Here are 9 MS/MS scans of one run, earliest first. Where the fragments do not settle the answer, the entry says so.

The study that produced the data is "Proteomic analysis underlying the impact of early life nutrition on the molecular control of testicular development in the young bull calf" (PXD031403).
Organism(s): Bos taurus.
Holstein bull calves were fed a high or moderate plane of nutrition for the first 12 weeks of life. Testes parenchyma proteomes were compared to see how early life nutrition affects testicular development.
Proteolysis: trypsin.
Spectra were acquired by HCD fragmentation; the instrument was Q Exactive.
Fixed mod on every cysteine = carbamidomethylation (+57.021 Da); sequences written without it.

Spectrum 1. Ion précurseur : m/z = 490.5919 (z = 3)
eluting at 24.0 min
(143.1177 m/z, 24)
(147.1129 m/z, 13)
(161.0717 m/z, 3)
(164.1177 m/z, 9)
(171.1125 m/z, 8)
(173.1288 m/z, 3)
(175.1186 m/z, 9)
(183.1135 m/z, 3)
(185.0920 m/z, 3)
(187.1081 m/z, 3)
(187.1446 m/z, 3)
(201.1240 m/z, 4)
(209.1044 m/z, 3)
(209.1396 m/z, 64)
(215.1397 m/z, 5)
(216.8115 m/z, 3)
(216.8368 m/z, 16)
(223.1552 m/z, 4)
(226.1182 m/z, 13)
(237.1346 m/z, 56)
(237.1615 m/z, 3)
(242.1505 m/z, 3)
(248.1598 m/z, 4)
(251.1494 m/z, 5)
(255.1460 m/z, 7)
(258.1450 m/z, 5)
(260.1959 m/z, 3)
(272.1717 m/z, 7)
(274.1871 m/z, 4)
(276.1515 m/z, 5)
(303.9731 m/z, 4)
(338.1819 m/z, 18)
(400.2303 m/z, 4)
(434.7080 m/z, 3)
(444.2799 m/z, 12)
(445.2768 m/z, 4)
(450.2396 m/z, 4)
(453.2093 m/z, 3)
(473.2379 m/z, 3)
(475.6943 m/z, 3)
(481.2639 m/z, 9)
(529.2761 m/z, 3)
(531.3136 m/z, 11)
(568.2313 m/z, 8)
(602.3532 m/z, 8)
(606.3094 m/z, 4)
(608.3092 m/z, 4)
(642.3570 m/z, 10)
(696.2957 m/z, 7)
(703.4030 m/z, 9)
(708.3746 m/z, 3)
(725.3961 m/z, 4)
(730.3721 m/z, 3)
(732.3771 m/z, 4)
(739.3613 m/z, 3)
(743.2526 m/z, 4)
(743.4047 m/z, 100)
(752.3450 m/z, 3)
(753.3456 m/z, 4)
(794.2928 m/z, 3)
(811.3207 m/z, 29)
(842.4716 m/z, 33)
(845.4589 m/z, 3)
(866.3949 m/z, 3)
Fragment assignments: 147.1129 y1 +K, 260.1959 y2 +I, 444.2799 y4 +PS, 531.3136 y5 +S, 602.3532 y6 +A, 703.4030 y7 +T, 242.1505 b2 +LQ, 450.2396 b4 +HA, 434.7080 b8²⁺, 606.3094 y12-NH3²⁺
Top candidate: LQHASTETASPSIK (90%)
Precursor error: +1.2 ppm; Matched intensity: 11%
Probably mixed in: HVTLEQPR, 2+, precursor 490.27. Ions: 175.1186 y1, 237.1346 b2, 272.1717 y2, 338.1819 b3, 400.2303 y3, 529.2761 y4, 642.3570 y5, 743.4047 y6, 842.4716 y7

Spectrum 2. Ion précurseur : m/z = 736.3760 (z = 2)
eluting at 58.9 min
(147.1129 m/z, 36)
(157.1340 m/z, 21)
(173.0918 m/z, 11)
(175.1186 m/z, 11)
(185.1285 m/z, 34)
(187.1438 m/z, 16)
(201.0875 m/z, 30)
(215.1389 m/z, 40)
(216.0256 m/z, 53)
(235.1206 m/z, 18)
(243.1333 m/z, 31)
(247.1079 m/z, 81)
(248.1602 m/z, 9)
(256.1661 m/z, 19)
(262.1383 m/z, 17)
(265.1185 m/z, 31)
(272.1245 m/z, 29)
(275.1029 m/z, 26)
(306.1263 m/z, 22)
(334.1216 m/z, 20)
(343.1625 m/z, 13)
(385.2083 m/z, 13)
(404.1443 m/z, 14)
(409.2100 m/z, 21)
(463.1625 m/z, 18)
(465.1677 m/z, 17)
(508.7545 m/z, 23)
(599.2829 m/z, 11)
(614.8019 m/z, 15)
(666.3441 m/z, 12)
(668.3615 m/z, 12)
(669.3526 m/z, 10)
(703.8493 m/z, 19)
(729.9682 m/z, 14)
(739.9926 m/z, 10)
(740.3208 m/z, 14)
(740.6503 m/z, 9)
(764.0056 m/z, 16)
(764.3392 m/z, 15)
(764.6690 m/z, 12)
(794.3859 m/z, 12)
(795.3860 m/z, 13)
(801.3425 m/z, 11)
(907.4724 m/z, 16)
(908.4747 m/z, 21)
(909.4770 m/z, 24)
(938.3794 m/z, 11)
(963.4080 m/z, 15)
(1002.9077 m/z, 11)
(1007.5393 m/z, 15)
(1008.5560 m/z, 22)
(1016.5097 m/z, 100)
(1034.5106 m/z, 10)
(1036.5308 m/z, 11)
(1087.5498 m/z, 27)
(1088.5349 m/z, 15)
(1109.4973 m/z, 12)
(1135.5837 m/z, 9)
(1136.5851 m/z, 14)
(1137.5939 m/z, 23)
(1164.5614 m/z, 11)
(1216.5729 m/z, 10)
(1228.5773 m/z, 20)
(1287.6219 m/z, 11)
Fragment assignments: 147.1129 y1 +K, 1016.5097 y9, 508.7545 y9²⁺, 1087.5498 y10 +A, 1287.6219 y12 +AE, 185.1285 b2 +AL, 256.1661 b3 +A, 385.2083 b4 +E, 157.1340 a2, 272.1245 AEA internal
Top candidate: ALAEAPDVEAQMVK (90%)
Precursor error: -0.9 ppm; Matched intensity: 24%
Probably mixed in: M(+15.99)WEVLESTTQTK, 2+, precursor 734.85. Ions: 248.1602 y2, 334.1216 b2, 463.1625 b3, 794.3859 y7, 907.4724 y8, 1135.5837 y10

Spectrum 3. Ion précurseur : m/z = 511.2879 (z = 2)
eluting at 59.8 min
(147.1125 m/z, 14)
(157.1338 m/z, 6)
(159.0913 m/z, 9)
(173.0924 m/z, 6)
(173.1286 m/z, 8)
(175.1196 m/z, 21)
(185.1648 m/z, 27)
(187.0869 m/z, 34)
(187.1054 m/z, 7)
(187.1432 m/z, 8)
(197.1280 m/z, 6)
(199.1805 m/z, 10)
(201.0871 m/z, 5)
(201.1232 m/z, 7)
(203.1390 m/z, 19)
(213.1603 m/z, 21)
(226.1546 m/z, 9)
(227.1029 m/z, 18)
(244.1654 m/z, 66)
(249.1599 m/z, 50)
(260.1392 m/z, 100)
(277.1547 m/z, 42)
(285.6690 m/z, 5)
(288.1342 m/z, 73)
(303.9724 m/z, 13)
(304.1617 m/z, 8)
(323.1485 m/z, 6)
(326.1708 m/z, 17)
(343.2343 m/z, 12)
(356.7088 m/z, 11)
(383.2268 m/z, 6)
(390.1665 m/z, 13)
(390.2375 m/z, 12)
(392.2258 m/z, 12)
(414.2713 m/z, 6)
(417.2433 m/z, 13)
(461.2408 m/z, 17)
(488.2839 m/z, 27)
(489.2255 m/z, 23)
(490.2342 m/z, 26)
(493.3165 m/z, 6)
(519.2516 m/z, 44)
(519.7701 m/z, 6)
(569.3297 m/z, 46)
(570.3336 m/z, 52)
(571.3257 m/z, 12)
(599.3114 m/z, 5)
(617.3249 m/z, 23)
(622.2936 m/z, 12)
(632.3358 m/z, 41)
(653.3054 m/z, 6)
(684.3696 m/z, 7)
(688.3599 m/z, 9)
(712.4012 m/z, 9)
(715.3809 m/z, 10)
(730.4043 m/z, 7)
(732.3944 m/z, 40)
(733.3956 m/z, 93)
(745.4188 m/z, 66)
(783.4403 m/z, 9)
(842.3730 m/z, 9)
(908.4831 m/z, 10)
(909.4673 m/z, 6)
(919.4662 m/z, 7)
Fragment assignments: 175.1196 y1 +R, 304.1617 y2 +E, 519.2516 y5 +GTG, 632.3358 y6 +I, 745.4188 y7 +L, 908.4831 y8 +Y, 277.1547 b2 +LY, 390.2375 b3 +L, 249.1599 a2
Top candidate: LYLIGTGER (99%)
Precursor error: +0.8 ppm; Matched intensity: 22%
Probably mixed in: VGGHAAEYGAEALER, 3+, precursor 510.58. Ions: 417.2433 y3, 488.2839 y4, 617.3249 y5, 622.2936 b7, 688.3599 y6, 842.3730 b9

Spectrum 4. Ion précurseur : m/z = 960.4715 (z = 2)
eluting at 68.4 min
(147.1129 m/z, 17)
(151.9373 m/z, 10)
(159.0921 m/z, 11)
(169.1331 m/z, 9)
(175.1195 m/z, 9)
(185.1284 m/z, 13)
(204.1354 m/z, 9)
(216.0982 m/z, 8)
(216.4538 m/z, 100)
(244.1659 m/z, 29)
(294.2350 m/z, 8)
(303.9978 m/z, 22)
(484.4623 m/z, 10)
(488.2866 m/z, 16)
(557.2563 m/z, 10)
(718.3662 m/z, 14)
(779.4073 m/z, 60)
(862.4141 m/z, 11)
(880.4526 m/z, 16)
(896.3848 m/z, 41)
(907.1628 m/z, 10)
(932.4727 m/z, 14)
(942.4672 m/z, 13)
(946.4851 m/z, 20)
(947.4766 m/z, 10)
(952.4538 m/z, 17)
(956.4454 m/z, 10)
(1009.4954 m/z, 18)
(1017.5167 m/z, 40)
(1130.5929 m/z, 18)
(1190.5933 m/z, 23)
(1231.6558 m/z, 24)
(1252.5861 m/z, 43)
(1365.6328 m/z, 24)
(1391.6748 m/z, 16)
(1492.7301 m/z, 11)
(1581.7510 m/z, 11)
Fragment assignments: 147.1129 y1 +K, 204.1354 y2 +G, 488.2866 y5 +GQV, 718.3662 y7 +TE, 946.4851 y9 +DL, 1017.5167 y10 +A, 1130.5929 y11 +L, 1231.6558 y12 +T, 1391.6748 y13 +C, 1492.7301 y14 +T, 185.1284 b2 +LA, 956.4454 b9-H2O
Top candidate: LAENTCTLADLTEGQVGK (99%)
Precursor error: -1.1 ppm; Matched intensity: 28%

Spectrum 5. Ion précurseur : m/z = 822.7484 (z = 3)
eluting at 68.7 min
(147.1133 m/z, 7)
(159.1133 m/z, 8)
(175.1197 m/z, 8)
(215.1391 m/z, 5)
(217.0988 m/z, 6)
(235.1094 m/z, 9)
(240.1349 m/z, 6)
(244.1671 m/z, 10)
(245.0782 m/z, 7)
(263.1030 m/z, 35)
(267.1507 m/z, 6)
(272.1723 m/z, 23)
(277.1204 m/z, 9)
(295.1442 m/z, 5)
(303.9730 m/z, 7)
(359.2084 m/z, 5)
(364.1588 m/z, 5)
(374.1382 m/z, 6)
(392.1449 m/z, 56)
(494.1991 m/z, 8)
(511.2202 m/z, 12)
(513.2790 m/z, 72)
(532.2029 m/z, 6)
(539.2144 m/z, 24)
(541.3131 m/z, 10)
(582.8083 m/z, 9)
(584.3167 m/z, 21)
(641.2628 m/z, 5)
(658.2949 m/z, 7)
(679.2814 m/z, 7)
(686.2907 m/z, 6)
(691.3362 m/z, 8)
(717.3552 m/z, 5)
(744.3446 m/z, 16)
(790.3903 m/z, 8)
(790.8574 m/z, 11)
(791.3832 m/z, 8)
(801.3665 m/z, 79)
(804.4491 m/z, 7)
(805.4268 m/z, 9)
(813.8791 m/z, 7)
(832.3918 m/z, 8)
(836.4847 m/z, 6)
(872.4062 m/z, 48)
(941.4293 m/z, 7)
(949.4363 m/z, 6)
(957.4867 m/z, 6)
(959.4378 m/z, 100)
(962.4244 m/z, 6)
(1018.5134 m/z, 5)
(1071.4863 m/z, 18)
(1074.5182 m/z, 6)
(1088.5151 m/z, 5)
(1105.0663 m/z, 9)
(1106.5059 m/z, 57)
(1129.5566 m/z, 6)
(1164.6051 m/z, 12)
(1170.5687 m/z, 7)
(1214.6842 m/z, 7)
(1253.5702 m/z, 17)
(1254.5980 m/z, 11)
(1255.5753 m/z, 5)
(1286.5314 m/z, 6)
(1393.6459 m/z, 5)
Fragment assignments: 175.1197 y1 +R, 541.3131 y5, 1164.6051 y12, 582.8083 y12²⁺, 1105.0663 y22²⁺, 240.1349 b3-H2O, 584.3167 b7-H2O, 691.3362 b14-H2O²⁺
Top candidate: GSISSGLEFVSHTPPSEAAAPPTAR (60%)

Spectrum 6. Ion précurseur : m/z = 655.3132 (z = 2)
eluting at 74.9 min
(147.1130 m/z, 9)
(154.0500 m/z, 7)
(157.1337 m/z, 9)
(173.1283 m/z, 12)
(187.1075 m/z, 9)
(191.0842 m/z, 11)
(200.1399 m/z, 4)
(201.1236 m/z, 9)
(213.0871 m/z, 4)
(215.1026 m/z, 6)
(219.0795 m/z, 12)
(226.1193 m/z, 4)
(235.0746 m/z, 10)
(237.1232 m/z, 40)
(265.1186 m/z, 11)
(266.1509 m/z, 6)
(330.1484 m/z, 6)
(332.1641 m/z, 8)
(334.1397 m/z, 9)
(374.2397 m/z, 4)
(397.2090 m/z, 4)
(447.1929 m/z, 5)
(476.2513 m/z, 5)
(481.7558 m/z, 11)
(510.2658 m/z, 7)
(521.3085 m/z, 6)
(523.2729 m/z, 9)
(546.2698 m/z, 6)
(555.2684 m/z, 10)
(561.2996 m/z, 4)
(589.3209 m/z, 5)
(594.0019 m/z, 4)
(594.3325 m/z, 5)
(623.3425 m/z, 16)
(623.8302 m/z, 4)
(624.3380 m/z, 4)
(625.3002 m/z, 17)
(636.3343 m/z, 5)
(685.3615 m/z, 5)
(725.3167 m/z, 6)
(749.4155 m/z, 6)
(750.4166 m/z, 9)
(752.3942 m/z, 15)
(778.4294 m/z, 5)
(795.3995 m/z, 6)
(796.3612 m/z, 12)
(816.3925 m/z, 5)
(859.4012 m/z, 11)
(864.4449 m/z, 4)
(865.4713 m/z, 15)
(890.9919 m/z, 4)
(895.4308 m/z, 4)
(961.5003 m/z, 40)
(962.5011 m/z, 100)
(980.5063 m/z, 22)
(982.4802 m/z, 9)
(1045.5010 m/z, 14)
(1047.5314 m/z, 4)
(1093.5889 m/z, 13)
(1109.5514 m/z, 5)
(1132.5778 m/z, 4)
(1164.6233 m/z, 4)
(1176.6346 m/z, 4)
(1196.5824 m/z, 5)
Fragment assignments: 147.1130 y1 +K, 625.3002 y5, 859.4012 y7 +SF, 1045.5010 y9 +SV, 265.1186 b2 +TY, 561.2996 y5-CH4SO, 795.3995 y7-CH4SO, 334.1397 b3-H2O, 237.1232 a2
Top candidate: TYSVSFPM(+15.99)FSK (90%)
Precursor error: +4.4 ppm; Matched intensity: 19%

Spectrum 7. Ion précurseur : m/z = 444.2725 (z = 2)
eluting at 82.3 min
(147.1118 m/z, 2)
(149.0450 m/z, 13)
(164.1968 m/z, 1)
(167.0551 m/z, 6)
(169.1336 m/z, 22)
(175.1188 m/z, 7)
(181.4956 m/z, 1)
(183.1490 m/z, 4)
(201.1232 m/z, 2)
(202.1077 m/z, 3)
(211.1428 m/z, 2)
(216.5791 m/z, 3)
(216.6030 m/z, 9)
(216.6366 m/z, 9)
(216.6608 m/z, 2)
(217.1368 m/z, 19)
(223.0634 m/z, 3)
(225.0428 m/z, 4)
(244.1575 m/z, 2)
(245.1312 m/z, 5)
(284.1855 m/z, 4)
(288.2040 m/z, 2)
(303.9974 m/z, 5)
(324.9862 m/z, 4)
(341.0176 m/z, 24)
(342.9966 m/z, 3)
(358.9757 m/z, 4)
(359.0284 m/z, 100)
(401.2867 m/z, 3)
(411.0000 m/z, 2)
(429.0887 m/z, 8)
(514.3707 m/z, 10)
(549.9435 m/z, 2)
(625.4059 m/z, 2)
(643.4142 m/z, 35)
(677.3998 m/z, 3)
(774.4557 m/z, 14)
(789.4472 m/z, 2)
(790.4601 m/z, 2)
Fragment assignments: 175.1188 y1 +R, 288.2040 y2 +L, 401.2867 y3 +L, 514.3707 y4 +L, 643.4142 y5 +E, 774.4557 y6 +M, 245.1312 b2 +LM, 625.4059 y5-H2O, 217.1368 a2
Top candidate: LMELLLR (99%)
Precursor error: -0.6 ppm; Matched intensity: 28%

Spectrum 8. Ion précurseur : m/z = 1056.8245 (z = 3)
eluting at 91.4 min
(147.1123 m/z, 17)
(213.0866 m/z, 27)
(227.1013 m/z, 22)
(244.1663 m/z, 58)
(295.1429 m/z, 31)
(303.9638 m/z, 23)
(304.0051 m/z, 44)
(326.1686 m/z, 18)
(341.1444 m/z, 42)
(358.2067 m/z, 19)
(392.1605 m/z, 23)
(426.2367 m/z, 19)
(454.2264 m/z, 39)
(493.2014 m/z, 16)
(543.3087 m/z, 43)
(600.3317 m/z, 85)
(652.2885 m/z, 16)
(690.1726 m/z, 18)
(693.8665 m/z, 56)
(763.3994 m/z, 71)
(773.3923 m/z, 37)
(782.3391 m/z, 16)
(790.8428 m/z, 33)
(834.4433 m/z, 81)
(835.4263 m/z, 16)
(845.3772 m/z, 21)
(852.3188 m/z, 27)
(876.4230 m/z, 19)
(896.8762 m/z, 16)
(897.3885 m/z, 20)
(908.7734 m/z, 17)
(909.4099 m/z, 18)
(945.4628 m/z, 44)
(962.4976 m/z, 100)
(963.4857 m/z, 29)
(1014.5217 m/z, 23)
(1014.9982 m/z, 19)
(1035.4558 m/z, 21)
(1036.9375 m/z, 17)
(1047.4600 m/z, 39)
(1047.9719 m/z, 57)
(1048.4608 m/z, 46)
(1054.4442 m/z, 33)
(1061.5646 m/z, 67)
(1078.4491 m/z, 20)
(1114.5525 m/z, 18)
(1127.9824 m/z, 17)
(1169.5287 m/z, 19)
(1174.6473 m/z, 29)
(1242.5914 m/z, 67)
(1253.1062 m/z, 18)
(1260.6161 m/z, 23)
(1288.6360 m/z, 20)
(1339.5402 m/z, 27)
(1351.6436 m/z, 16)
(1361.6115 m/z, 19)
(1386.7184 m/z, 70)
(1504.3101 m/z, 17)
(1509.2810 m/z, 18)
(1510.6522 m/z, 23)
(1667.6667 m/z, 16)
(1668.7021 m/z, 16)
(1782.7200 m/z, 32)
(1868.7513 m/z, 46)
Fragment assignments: 147.1123 y1 +K, 543.3087 y5, 600.3317 y6 +G, 763.3994 y7 +Y, 834.4433 y8 +A, 962.4976 y9 +Q, 1061.5646 y10 +V, 1174.6473 y11 +L, 1386.7184 y13 +PD, 693.8665 y13²⁺, 1114.5525 y21²⁺, 1078.4491 b9, 1668.7021 b15, 1782.7200 b16 +N, 1054.4442 b19²⁺ +PDL, 945.4628 y9-NH3, 326.1686 PDL internal, 392.1605 PFM(+15.99) internal
Top candidate: DSPFM(+15.99)AYIHPASGDYNPDLVQAYGPGLEK (90%)
Precursor error: -0.9 ppm; Matched intensity: 41%

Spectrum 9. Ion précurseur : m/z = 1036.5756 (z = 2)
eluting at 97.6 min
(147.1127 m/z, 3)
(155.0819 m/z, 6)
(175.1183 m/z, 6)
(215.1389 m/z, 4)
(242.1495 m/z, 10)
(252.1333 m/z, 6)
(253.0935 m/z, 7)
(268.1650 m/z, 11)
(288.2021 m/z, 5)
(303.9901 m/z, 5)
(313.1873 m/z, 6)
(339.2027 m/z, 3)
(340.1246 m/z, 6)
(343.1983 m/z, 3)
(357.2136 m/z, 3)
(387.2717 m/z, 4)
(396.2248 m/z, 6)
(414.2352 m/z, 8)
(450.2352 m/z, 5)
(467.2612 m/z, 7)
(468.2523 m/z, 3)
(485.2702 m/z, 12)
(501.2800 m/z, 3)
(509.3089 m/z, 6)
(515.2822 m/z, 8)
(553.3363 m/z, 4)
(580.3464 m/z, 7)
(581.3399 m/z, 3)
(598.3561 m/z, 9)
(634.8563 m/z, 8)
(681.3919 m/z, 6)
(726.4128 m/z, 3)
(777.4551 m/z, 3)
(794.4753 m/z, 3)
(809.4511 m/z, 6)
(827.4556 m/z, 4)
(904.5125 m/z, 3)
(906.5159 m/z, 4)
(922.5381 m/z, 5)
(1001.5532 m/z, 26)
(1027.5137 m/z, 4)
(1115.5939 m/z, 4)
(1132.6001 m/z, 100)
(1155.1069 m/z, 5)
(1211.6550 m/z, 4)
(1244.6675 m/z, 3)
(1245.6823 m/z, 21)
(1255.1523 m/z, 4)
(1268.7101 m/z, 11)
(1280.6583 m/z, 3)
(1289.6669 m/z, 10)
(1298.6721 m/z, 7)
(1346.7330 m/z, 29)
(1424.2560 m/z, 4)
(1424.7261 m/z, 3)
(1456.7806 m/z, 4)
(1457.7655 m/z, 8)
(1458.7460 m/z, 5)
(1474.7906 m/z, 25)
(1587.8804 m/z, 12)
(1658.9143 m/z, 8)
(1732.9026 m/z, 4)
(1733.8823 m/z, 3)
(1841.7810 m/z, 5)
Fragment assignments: 175.1183 y1 +R, 288.2021 y2 +L, 387.2717 y3 +V, 777.4551 y6 +NYL, 906.5159 y7 +E, 1132.6001 y9 +PE, 1245.6823 y10 +L, 1346.7330 y11 +T, 1474.7906 y12 +Q, 1587.8804 y13 +L, 1658.9143 y14 +A, 414.2352 b4, 485.2702 b5 +A, 598.3561 b6 +L, 726.4128 b7 +Q, 827.4556 b8 +T, 1456.7806 y12-H2O, 1457.7655 y12-NH3, 155.0819 b2-H2O, 268.1650 b3-H2O, 396.2248 b4-H2O, 467.2612 b5-H2O, 468.2523 b5-NH3, 580.3464 b6-H2O, 809.4511 b8-H2O, 922.5381 b9-H2O, 215.1389 TL internal, 242.1495 LQ internal, 313.1873 LQA internal, 343.1983 TLQ internal
Top candidate: ATLQALQTLPEENYLVLR (99%)
Precursor error: +2.6 ppm; Matched intensity: 65%